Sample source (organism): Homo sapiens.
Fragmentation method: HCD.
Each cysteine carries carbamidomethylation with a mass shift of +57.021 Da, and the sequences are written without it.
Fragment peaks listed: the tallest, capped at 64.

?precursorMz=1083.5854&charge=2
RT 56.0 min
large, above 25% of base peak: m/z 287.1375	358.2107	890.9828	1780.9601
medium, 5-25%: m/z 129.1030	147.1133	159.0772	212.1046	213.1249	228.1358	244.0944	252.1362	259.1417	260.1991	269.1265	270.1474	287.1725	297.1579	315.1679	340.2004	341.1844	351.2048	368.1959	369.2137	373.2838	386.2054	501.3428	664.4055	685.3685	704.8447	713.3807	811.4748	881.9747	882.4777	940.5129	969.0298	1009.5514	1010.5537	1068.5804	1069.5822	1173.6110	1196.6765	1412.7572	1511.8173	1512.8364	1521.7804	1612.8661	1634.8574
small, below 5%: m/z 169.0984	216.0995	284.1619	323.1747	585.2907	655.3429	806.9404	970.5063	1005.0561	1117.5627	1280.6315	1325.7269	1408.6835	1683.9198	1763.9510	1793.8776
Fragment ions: 147.1133 y1; 260.1991 y2; 373.2838 y3; 501.3428 y4; 664.4055 y5; 811.4748 y6; 940.5129 y7; 1068.5804 y8; 1196.6765 y9; 1325.7269 y10; 1412.7572 y11; 1511.8173 y12; 1612.8661 y13; 806.9404 y13(2+); 1683.9198 y14; 1780.9601 y15; 890.9828 y15(2+); 969.0298 y17(2+); 159.0772 b2; 287.1375 b4; 386.2054 b5; 655.3429 b8; 1793.8776 b17; 129.1030 y1-18; 1763.9510 y15-17; 881.9747 y15-18(2+); 882.4777 y15-17(2+); 212.1046 b3-18; 269.1265 b4-18; 368.1959 b5-18; 259.1417 a4; 358.2107 a5; 169.0984 internal PA; 216.0995 internal SAG; 228.1358 internal AGV; 252.1362 internal PAT-18; 270.1474 internal PAT; 315.1679 internal SAGV; 369.2137 internal VPAT; 585.2907 internal PATVSE; 1069.5822 y8+i
Peptide matches: {"ASAGVPATVSEKQEFYQLLK": 0.99}
Modified residues: none | Elemental formula: C98H156N24O31 | Monoisotopic mass: 2165.1368 Da | Error: +9.0 ppm | Explained intensity: 77% | Bond coverage: 18 of 19 | Organism: Homo sapiens